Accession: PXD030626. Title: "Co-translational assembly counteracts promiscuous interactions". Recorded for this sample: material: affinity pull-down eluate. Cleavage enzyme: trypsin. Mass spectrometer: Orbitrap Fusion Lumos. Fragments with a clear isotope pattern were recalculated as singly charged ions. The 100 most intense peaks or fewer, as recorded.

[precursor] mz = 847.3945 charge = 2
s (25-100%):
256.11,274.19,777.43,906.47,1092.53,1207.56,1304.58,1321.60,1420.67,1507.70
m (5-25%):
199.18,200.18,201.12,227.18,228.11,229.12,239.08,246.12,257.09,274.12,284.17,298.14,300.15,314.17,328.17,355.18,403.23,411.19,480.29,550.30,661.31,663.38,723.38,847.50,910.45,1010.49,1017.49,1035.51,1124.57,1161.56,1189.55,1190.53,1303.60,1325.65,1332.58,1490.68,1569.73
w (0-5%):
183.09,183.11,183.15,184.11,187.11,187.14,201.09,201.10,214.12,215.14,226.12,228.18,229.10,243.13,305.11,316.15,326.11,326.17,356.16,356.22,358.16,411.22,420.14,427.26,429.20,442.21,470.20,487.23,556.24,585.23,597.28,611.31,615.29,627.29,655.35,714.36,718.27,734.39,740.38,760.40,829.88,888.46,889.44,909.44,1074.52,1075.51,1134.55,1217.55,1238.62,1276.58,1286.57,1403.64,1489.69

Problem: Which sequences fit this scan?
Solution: WSVNN(deam)GEENLFEVR
Posterior probability: 0.99
Other contenders: none

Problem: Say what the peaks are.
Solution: 274.19 y2, 403.23 y3, 550.30 y4, 663.38 y5, 777.43 y6, 906.47 y7, 1035.51 y8, 1092.53 y9, 1207.56 y10, 1321.60 y11, 661.31 y11^2, 1420.67 y12, 1507.70 y13, 274.12 b2, 487.23 b4, 760.40 y6-NH3, 888.46 y7-H2O, 889.44 y7-NH3, 1017.49 y8-H2O, 1074.52 y9-H2O, 1075.51 y9-NH3, 1189.55 y10-H2O, 1190.53 y10-NH3, 1303.60 y11-H2O, 1304.58 y11-NH3, 1403.64 y12-NH3, 1489.69 y13-H2O, 1490.68 y13-NH3, 256.11 b2-H2O, 355.18 b3-H2O, 470.20 b4-NH3, 585.23 b5-NH3, 246.12 a2, 187.11 SV internal, 201.12 EV-CO internal, 214.12 VN internal, 229.12 EV internal

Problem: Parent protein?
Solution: DNA-directed RNA polymerase I subunit RPA135 (RPA135, P22138), residues 143 to 156.

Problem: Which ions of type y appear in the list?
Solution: y2, y3, y4, y5, y6, y7, y8, y9, y10, y11, y12 and y13.

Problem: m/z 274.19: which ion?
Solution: The signal at m/z 274.19 is annotated y2: the last 2 residues (VR), charge 1+.

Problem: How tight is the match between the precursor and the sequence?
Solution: Expected m/z 847.3945; deviation 0.0 ppm.